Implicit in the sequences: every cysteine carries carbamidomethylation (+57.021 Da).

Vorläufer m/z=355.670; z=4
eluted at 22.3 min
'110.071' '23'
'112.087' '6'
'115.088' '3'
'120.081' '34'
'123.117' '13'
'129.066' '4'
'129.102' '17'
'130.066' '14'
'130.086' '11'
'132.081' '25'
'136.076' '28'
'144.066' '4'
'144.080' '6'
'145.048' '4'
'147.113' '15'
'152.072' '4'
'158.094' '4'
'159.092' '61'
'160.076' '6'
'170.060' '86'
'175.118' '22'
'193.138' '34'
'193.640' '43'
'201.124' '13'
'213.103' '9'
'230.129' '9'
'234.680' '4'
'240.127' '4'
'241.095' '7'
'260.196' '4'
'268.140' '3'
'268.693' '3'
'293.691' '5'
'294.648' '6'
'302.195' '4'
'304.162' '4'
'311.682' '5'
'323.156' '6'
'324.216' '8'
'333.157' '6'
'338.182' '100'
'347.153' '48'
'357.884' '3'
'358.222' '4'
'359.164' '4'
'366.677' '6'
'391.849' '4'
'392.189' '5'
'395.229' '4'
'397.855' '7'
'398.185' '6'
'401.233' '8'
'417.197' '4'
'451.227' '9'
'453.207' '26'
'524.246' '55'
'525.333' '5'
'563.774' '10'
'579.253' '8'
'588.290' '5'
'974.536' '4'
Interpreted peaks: y_1 (175.118) | y_2 (304.162) | y_3 (451.227) | y_4 (588.290) | y_4^2 (294.648) | y_5^2 (323.156) | y_6^2 (366.677) | y_7^2 (417.197) | y_10^3 (397.855) | y_1-17 (158.094) | a_2 (201.124) | imm H (110.071) | imm R-17 (112.087) | imm F (120.081)
Call: DIRSDTSGHFER (confidence 99%)
Mods: none | Calculated monoisotopic mass: 1418.6539 Da | Bonds covered: 8 of 11 | Order taken from the database: D1-I2, R3-D5

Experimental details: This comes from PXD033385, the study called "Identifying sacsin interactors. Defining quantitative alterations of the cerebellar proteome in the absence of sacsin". Species listed for the study: Homo sapiens and Mus musculus. Sample conditions: strain: C57BL/6; material: cerebellum; genotype: wild type; extract: whole tissue lysate (8 M urea); method: Orbitrap Exploris 480. Protease used: trypsin. Fragmented by HCD.